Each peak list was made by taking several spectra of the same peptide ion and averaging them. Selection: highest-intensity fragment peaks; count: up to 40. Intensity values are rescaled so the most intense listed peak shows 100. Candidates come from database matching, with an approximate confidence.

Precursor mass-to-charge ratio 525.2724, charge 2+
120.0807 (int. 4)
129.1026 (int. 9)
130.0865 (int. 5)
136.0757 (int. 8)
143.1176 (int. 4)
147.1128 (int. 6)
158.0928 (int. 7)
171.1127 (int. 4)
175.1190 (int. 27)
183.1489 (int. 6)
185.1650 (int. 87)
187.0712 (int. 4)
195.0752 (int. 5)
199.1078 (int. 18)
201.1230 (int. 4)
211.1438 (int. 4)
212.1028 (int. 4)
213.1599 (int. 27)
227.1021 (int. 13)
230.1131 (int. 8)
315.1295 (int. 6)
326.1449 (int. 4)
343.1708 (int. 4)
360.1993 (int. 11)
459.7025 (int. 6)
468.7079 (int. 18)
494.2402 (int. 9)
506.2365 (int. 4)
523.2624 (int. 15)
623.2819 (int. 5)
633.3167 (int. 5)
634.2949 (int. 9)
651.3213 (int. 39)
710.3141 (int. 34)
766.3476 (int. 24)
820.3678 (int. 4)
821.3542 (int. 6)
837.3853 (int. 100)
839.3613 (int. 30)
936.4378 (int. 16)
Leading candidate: LVADQYGQR
Confidence: firm
Other contenders: none
Calculated monoisotopic mass: 1048.5302 Da
Cleavages seen: 6 of 8
Protein match: Glycerol dehydrogenase (gldA, P0A9S5)
Residues: 353-361
Taxon: Escherichia coli
Residues whose order the peaks leave open: L1-V2, G7-Q8
Labelled peaks: {"837.3853": "y7", "185.1650": "a2", "651.3213": "y5", "175.1190": "y1", "213.1599": "b2", "766.3476": "y6", "523.2624": "y4", "360.1993": "y3", "634.2949": "y5-NH3", "136.0757": "immonium Y", "158.0928": "y1-NH3", "315.1295": "int ADQ", "343.1708": "y3-NH3", "506.2365": "y4-NH3", "143.1176": "int VA-CO", "171.1127": "int VA", "187.0712": "int AD"}

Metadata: Sampled organism(s): Escherichia coli. Precursors were fragmented using HCD.